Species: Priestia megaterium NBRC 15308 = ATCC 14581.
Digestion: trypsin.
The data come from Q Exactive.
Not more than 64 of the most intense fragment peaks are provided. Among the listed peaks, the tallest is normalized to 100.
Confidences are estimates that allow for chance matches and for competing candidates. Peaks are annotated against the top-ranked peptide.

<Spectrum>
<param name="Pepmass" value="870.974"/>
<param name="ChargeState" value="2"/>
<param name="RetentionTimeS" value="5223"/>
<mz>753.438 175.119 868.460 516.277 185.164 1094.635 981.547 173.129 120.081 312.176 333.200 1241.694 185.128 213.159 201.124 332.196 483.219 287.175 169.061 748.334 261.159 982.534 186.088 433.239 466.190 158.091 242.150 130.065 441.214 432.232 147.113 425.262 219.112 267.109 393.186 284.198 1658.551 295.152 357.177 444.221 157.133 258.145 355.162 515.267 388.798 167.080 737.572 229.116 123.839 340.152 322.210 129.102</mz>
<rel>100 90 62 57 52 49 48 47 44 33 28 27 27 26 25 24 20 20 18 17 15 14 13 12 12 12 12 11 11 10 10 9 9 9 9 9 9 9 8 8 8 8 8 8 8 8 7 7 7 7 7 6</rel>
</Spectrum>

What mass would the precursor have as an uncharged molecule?
Multiplying (m/z − 1.00728) by 2 gives a neutral mass of 1739.933 Da.

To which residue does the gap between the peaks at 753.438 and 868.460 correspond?
With a residue mass of 115.027, aspartate (D) matches the gap of 115.022.

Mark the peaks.
m/z 175.12: y1
m/z 312.18: y2
m/z 425.26: y3
m/z 753.44: y6
m/z 868.46: y7
m/z 981.55: y8
m/z 1094.64: y9
m/z 1241.69: y10
m/z 201.12: b2
m/z 258.15: b3
m/z 158.09: y1-NH3
m/z 295.15: y2-NH3
m/z 483.22: b5-NH3
m/z 173.13: a2
m/z 186.09: internal-GQ
m/z 229.12: internal-ID
m/z 261.16: internal-FL
m/z 120.08: immonium F

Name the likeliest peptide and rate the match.
#1 SLGQNFLIDTNILHR (confident, 99%)

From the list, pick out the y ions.
y1, y2, y3, y6, y7, y8, y9 and y10.

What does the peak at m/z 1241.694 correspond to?
What appears at m/z 1241.694 is y10, namely the last 10 residues (FLIDTNILHR), charge 1+.

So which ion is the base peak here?
What appears at m/z 753.438 is y6, namely the last 6 residues (TNILHR), charge 1+.